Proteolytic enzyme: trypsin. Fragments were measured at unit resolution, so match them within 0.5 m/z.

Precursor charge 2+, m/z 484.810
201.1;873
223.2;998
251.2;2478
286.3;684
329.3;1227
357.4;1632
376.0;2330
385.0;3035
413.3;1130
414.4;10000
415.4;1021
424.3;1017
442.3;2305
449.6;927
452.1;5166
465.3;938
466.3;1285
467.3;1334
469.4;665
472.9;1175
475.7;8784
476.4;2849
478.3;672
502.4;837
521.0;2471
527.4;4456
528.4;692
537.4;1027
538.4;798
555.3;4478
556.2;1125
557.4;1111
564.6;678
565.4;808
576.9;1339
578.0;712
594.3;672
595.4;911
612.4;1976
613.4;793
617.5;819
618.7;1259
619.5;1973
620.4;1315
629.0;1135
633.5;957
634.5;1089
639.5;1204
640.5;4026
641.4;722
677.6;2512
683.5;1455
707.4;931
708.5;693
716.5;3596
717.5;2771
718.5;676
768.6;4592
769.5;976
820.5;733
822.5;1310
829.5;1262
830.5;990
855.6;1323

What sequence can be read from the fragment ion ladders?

The precursor has m/z 484.810 and charge 2+, which gives a neutral mass of 967.605 Da.

With water plus a proton (19.018) as the starting point, the y ladder from the C-terminus reads:
y 357.4: +338.4 = an unassigned stretch
y 414.4: +57.0 = G
y 527.4: +113.0 = L/I
y 640.5: +113.1 = L/I
y 768.6: +128.1 = K/Q
y 855.6: +87.0 = S
Mass difference, last y ion to MH+: 113.0 = L/I

b ions: N-terminus first, starting mass one proton (1.007):
b2 201.1: +200.1 = tentatively A + E, or C + P, or L/I + S, or T + V, order unknown
b3 329.3: +128.2 = K/Q
b4 442.3: +113.0 = L/I
b5 555.3: +113.0 = L/I
b6 612.4: +57.1 = G
b8 822.5: +210.1 = tentatively L/I + P, order unknown
Taking water and the last b ion from MH+ leaves 128.1 = K/Q

Putting the steps together: LS(K/Q)LLG(210.1 Da)(K/Q). This is not a full sequence. Leu and Ile weigh the same, so both are written L.

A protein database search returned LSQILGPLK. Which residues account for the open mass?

- PL: calculated 210.137, observed 210.1
Calculated mass 967.607 Da; observed 967.605 Da.

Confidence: 0.99
Annotated peaks: 201.1 [b2], 329.3 [b3], 357.4 [y3], 385.0 [y7^2], 414.4 [y4], 415.4 [y4+i], 424.3 [b4-H2O], 442.3 [b4], 475.7 [p-H2O^2], 527.4 [y5], 528.4 [y5+i], 537.4 [b5-H2O], 555.3 [b5], 556.2 [b5+i], 594.3 [b6-H2O], 612.4 [b6], 613.4 [b6+i], 640.5 [y6], 641.4 [y6+i], 768.6 [y7], 769.5 [y7+i], 822.5 [b8], 855.6 [y8]